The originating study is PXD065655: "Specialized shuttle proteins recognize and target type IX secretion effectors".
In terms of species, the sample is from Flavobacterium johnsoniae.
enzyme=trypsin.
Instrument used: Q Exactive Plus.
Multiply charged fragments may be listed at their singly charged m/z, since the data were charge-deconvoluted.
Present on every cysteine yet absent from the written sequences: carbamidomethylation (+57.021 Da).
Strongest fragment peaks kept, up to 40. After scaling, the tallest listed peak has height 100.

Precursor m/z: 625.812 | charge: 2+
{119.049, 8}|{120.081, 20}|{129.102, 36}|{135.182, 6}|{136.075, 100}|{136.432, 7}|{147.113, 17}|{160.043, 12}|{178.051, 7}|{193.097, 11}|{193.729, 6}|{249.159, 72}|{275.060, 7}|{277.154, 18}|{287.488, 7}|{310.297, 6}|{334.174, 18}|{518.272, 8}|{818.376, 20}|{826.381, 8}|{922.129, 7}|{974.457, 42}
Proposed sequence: YIGVGNEQWGK
Est. probability: 99%
Modified residues: none; Molecular formula: C57H83N15O17; Calculated mass: 1249.6091 Da; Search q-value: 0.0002; Residues whose order the peaks leave open: Y1-I2, G5-E7, Q8-G10
Labelled peaks: y1-H2O 129.102 | imm(Y) 136.075 | y1 147.113 | a2 249.159 | b2 277.154 | b3 334.174 | y4 518.272 | y7 818.376 | y9 974.457